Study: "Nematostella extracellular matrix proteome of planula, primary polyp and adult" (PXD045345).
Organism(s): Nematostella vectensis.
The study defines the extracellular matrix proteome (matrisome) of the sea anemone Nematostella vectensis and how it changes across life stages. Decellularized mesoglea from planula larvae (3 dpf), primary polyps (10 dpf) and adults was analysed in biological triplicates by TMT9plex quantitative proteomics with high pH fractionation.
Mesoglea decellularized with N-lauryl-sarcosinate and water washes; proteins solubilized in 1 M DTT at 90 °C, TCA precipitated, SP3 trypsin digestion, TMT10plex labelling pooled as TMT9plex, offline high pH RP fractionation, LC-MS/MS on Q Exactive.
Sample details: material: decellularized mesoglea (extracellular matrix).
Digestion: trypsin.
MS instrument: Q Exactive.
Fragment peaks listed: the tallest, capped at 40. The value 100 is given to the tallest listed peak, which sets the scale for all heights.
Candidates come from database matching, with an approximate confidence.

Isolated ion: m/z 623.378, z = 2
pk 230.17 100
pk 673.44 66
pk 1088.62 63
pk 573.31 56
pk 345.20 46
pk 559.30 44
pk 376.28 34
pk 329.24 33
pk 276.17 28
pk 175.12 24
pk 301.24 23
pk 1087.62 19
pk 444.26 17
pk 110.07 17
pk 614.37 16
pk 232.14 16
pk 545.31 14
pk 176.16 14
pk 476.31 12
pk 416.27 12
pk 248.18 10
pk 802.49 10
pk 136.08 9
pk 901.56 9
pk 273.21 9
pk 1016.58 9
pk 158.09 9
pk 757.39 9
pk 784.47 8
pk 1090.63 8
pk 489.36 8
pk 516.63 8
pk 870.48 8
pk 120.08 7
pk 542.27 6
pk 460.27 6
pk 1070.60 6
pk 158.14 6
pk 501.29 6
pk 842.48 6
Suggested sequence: (tmt)-DVEPSLK(tmt)
Probability: 98%
Modifications: a TMT 6/10/11-plex tag on the N-terminus and a TMT 6/10/11-plex tag on K7
Molecular formula: C50[13C]8H98N10[15N]2O17
Calculated mass: 1244.7382 Da
Matched intensity: 51%
Bonds covered: 5 of 6
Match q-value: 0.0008
Organism: Nematostella vectensis
Labelled peaks:
mz,ion
376.28,y1
489.36,y2
673.44,y4
802.49,y5
345.20,b1
444.26,b2
573.31,b3
757.39,b5
870.48,b6
784.47,y5-H2O
416.27,a2
545.31,a3
842.48,a6
614.37,p-H2O^2+
230.17,tag ion